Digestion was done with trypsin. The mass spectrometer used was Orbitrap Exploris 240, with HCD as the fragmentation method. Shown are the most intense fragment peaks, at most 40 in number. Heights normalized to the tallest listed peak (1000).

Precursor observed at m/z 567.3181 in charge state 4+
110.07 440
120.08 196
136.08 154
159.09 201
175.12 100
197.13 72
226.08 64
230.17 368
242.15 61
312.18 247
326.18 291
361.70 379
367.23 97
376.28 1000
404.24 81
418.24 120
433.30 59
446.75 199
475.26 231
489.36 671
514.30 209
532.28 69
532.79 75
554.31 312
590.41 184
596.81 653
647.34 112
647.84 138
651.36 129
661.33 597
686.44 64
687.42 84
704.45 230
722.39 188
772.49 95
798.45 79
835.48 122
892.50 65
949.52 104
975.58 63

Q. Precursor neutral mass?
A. Take the m/z, subtract 1.00728, multiply what remains by 4, and you get 2265.243 Da.

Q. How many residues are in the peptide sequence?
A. The peptide is 16 residues long.

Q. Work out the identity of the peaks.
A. y1 376.28, y2 489.36, y3 590.41, y4 704.45, b1 367.23, b2 514.30, b3 651.36, b3++ 326.18, b4 722.39, b4++ 361.70, b5 835.48, b5++ 418.24, b6 892.50, b6++ 446.75, b7 949.52, b7++ 475.26, b9++ 596.81, b10++ 661.33, y4-H2O 686.44, y4-NH3 687.42, LQ internal 242.15, imm H 110.07, imm F 120.08, imm W 159.09, cleaved tag 230.17

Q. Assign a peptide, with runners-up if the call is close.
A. (tmt)-HFHALGGWGELQNTIK(tmt) - almost certain

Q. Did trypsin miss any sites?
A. None present.

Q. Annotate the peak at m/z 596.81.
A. Peak at m/z 596.81, assigned b9++: the first 9 residues (HFHALGGWG), charge 2+.

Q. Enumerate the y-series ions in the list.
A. y1, y2, y3 and y4.

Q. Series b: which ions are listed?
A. b1, b2, b3, b4, b5, b6, b7, b9 and b10.